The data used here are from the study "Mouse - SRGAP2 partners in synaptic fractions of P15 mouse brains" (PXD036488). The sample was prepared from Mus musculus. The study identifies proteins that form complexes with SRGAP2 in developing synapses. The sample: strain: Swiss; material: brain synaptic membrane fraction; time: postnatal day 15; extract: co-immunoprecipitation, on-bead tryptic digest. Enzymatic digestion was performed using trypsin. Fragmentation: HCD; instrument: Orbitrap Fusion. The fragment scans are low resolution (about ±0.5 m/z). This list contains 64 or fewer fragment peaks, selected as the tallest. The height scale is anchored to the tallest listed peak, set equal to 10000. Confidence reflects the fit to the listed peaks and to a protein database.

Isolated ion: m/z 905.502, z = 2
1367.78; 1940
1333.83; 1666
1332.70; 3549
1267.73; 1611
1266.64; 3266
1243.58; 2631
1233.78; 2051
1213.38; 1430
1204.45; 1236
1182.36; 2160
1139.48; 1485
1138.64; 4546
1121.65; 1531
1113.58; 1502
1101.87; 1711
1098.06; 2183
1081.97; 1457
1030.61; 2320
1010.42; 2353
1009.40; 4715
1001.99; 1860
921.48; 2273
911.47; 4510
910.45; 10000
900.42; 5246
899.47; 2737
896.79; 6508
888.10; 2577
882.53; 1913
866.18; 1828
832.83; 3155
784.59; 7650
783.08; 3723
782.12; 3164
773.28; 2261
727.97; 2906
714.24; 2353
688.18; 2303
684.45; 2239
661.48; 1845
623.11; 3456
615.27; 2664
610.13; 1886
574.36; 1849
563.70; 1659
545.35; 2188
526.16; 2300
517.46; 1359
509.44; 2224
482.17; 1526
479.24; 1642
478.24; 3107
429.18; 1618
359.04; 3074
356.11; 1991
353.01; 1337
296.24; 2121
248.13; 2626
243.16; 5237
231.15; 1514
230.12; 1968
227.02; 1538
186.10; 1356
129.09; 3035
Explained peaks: 129.09: y1-H2O+; 230.12: y2-H2O+; 243.16: b2+; 248.13: y2+; 356.11: b3+; 478.24: y4+; 526.16: b5-H2O+; 615.27: y5+; 684.45: y12++; 714.24: y6+; 727.97: y13++; 782.12: b14++; 784.59: y14++; 882.53: b8-H2O+; 896.79: precursor-H2O++; 900.42: b8+; 910.45: y8+; 911.47: y8+ isotope; 1009.40: y9+; 1010.42: y9+ isotope; 1138.64: y10+; 1139.48: y10+ isotope; 1266.64: y11+; 1267.73: y11+ isotope; 1332.70: b12+; 1333.83: b12+ isotope; 1367.78: y12+
First choice: LEISTKEVPVVHTETK
Reliability: 99%
Competing matches: none in contention
Calculated mass: 1808.9884 Da | Bond coverage: 11 of 15 | From protein: Band 4.1-like protein 3 (Epb41l3, Q9WV92) | Residues: 810-825 | Organism: Mus musculus | Neutral mass: 1808.989 Da